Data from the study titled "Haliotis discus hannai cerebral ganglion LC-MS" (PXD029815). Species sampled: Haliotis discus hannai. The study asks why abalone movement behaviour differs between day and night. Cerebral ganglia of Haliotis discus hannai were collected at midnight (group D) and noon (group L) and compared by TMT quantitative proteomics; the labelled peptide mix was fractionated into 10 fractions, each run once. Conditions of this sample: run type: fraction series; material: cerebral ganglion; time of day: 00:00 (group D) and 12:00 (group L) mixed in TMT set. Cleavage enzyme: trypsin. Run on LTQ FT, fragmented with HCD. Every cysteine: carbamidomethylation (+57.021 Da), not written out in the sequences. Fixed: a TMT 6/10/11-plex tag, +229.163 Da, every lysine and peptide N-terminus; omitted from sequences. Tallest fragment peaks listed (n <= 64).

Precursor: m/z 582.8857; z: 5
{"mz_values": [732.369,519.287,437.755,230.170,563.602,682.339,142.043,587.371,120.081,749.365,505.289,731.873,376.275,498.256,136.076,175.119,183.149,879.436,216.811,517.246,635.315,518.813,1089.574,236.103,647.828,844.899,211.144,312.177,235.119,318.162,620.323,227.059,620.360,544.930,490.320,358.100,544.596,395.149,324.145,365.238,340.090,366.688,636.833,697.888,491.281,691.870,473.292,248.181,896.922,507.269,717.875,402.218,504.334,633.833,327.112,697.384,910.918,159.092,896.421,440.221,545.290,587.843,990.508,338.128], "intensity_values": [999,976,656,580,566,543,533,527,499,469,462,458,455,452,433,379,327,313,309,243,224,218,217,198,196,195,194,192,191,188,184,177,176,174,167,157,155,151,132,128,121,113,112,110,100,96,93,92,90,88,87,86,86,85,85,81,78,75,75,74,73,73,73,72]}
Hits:
#1 DDKYPCCVHGMPIFPHWHR, probability 0.85
#2 something else, probability 0.15
Elemental formula: C126[13C]8H194N34[15N]2O31S3
Monoisotopic mass: 2909.4082 Da
Termini: one end was not made by the enzyme
Identified fragments:
m/z 120.081: immonium F
m/z 136.076: immonium Y
m/z 159.092: immonium W
m/z 175.119: y1
m/z 230.170: whole tag
m/z 312.177: y2
m/z 318.162: y4^2
m/z 366.688: y5^2
m/z 440.221: y6^2
m/z 498.256: y3
m/z 545.290: y8^2
m/z 635.315: y4
m/z 732.369: y5
m/z 879.436: y6
m/z 1089.574: y8